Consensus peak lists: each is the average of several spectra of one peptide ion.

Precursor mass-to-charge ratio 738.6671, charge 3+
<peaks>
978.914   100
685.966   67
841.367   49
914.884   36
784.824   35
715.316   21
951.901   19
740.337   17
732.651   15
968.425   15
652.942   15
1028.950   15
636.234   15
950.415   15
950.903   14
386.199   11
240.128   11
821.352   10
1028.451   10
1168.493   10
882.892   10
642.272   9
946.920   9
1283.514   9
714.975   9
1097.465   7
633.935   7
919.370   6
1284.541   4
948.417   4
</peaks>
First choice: ASVGAM(ox)LDAVDAEFGKDDGSDK (prob. 99%)
Mods: oxidation on M6
Formula: C91H144N24O38S
Monoisotopic mass: 2212.9794 Da
Bonds covered: 13 of 21
Stretches of unproven order: D8-V10, G15-K16, D17-K22
Fragment ions: 240.13 (b3-H2O), 386.20 (b5), 636.23 (y6), 642.27 (y12++), 652.94 (y19+++), 685.97 (y20+++), 714.98 (y21+++), 715.32 (y21+++ iso1), 732.65 (p-H2O+++), 784.82 (y15++), 821.35 (y8), 841.37 (y16++), 882.89 (y17-CH4SO++), 914.88 (y17++), 946.92 (y19-CH4SO++), 950.42 (y18++), 950.90 (y18++ iso1), 968.43 (y9), 978.91 (y19++), 1028.45 (y20++), 1028.95 (y20++ iso1), 1097.47 (y10), 1168.49 (y11), 1283.51 (y12)

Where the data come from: Taxonomy: Zea mays. MS2 fragmentation method: CID.